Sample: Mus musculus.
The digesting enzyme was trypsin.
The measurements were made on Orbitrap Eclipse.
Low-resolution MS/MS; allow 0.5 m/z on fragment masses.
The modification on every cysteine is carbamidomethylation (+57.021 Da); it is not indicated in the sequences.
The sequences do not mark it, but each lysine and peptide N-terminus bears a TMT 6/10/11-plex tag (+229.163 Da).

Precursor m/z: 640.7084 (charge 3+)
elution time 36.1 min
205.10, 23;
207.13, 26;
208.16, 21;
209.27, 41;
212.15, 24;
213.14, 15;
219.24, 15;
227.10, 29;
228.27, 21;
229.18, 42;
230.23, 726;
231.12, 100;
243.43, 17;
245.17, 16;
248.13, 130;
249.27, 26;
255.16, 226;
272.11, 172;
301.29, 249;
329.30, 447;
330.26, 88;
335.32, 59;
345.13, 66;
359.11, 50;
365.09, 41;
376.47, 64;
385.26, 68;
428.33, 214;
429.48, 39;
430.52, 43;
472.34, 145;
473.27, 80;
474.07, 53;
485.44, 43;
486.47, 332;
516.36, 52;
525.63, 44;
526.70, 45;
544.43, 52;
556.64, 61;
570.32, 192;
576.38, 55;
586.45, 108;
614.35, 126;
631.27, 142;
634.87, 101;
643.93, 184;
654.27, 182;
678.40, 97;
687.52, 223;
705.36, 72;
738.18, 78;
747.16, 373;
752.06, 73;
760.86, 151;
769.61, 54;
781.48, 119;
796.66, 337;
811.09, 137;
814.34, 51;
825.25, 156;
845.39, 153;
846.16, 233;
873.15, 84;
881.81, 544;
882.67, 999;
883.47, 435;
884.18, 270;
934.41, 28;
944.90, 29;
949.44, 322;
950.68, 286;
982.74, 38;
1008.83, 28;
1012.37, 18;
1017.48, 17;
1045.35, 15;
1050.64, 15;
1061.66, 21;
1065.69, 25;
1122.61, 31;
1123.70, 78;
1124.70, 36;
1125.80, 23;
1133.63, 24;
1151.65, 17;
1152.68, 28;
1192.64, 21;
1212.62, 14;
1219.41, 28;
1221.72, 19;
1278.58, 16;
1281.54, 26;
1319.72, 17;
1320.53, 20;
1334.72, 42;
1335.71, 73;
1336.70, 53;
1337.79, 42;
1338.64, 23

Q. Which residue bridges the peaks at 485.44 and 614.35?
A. Here the gap is 128.91, a match for glutamate (E) with its residue mass of 129.04.

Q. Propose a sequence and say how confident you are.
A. VVGEKPAFSFQPR
Est. probability: 99%

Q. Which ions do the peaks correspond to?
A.
255.16 y_2-NH3
272.11 y_2
301.29 a_1
329.30 b_1
428.33 b_2
429.48 b_2 isotope
485.44 b_3
486.47 b_5++
570.32 b_7++
586.45 a_4
614.35 b_4
643.93 b_8++
654.27 y_9++
678.40 b_9-H2O++
687.52 b_9++
747.16 y_11++
760.86 b_10++
781.48 y_6
796.66 y_12++
825.25 b_11++
949.44 y_8

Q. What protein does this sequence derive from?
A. Serine--tRNA ligase, mitochondrial (Sars2, Q9JJL8), residues 191 to 203.

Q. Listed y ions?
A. y2, y6, y8, y9, y11 and y12.

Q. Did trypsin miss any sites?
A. No, none.

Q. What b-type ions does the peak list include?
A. b1, b2, b3, b4, b5, b7, b8, b9, b10 and b11.